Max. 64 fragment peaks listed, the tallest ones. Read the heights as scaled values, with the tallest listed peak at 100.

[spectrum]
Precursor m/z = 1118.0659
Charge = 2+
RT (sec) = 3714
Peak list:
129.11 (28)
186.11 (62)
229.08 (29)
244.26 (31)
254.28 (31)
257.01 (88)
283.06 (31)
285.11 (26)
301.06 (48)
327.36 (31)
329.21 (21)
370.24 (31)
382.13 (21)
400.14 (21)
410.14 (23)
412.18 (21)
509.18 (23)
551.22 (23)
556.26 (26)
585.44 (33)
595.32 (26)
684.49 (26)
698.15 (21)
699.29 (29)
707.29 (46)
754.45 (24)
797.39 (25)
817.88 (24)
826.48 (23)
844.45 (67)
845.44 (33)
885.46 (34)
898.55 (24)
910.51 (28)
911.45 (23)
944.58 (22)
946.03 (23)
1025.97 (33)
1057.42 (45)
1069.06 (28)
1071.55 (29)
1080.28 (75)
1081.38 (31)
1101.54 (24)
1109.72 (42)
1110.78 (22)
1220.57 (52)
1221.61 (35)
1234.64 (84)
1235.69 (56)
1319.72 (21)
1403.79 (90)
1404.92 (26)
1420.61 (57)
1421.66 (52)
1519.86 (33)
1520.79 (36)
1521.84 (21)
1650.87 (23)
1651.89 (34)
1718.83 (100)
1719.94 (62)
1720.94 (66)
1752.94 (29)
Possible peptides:
1. NAALNTMVTVYNVHGEQVFK (confident)
PTMs: none; Elemental formula: C99H155N27O30S; Theoretical neutral mass: 2234.1154 Da; Observed mass: 2234.117 Da; Order not shown by the fragments: N1-A2, N5-T6, N12-V13, G15-K20
Explained peaks:
- y1-18, 129.11
- b2, 186.11
- a3, 229.08
- b3, 257.01
- b4, 370.24
- b6, 585.44
- b7-18, 698.15
- b7-17, 699.29
- y6, 707.29
- b8-18, 797.39
- y7, 844.45
- y7+i, 845.44
- b9-18, 898.55
- y18^2, 1025.97
- y9, 1057.42
- y10, 1220.57
- y10+i, 1221.61
- y11, 1319.72
- y12, 1420.61
- y12+i, 1421.66
- y13, 1519.86
- y13+i, 1520.79
- y14, 1650.87

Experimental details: The origin of the sample is Xenopus laevis. Recorded for this sample: material: egg extract; extract: biotinylated H3.3 N-terminal tail peptide pull-down, streptavidin beads. Digestion was done with trypsin. Recorded with HCD fragmentation (instrument: Orbitrap Fusion). Fragment masses are of low resolution, good to about 0.5 m/z.